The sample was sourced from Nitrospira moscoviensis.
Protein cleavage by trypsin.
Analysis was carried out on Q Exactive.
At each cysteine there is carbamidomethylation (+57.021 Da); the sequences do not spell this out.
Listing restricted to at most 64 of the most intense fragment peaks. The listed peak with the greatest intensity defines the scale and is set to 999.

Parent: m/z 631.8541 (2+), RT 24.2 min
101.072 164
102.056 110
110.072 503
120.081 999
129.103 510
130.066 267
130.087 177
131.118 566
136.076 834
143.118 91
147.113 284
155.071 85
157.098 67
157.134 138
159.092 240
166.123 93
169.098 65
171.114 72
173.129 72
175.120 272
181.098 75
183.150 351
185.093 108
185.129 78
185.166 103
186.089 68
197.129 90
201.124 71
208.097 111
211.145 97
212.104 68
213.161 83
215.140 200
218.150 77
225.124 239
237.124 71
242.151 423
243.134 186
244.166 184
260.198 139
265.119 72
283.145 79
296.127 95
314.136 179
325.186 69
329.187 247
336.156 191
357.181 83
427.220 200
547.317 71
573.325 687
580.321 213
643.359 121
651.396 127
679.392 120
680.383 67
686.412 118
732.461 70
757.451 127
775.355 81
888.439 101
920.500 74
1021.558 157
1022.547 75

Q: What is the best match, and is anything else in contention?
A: LQTYALPSELK
Confidence in the match: 99%

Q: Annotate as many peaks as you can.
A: 101.072 = Q immonium; 102.056 = E immonium; 129.103 = y1-H2O; 130.087 = y1-NH3; 136.076 = Y immonium; 147.113 = y1; 225.124 = b2-NH3; 242.151 = b2; 260.198 = y2; 296.127 = int PSE-H2O; 314.136 = int PSE; 325.186 = b3-H2O; 336.156 = int TYA; 427.220 = int LPSE; 573.325 = y5; 686.412 = y6; 757.451 = y7; 1021.558 = y9

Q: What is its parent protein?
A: Negative regulator of genetic competence ClpC/MecB (clpC, A0A0K2GD33), residues 401 to 411.

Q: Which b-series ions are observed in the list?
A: b2.